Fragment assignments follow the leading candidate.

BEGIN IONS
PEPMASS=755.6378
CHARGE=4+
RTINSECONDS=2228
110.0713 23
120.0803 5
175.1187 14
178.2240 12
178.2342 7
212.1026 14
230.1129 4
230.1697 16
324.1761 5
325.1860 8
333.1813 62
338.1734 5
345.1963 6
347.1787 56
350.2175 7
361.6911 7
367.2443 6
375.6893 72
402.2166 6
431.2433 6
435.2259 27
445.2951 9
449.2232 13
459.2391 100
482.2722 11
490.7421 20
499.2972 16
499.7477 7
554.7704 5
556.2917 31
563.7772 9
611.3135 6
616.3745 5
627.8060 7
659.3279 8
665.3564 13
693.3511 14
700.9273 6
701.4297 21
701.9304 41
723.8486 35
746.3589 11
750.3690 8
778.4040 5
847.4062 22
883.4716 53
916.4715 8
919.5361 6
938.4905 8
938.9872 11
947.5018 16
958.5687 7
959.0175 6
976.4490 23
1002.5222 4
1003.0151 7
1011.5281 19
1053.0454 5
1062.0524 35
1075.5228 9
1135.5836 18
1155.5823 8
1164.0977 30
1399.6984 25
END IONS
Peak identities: 175.12: y1 | 499.30: y4 | 659.33: y5 | 746.36: y6 | 847.41: y7 | 976.45: y8 | 1075.52: y9 | 1399.70: y12 | 778.40: y13++ | 883.47: y15++ | 947.50: y16++ | 1011.53: y17++ | 1062.05: y18++ | 1135.58: y19++ | 1164.10: y20++ | 345.20: b1 | 402.22: b2 | 459.24: b3 | 556.29: b4 | 693.35: b5 | 347.18: b5++ | 750.37: b6 | 375.69: b6++ | 449.22: b7++ | 499.75: b8++ | 563.78: b9++ | 627.81: b10++ | 916.47: b15++ | 611.31: b15+++ | 482.27: y4-NH3 | 938.49: y16-H2O++ | 938.99: y16-NH3++ | 1002.52: y17-H2O++ | 1003.02: y17-NH3++ | 1053.05: y18-H2O++ | 1155.58: y20-NH3++ | 338.17: b5-H2O++ | 490.74: b8-H2O++ | 554.77: b9-H2O++ | 431.24: a3 | 665.36: a5 | 212.10: int PN | 230.11: int TQ | 325.19: int PNL | 367.24: int PLR | 110.07: H immonium | 120.08: F immonium | 230.17: cleaved tag
Proposed sequence: (tmt)-DGGPHGFTQQPLRPNLVETSC(cam)PNIR
Confidence: 99%
Cleavages seen: 20 of 24
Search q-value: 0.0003
Protein: dipeptidyl-peptidase IV (Dpp8, A6J5D8)
Measured neutral mass: 3018.522 Da
Residues whose order the peaks leave open: P11-L12, P14-N15, P22-I24

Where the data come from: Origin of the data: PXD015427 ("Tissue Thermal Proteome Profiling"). Organism: Rattus norvegicus. Proteolytic enzyme: trypsin. Note that the data were acquired on Q Exactive with HCD fragmentation.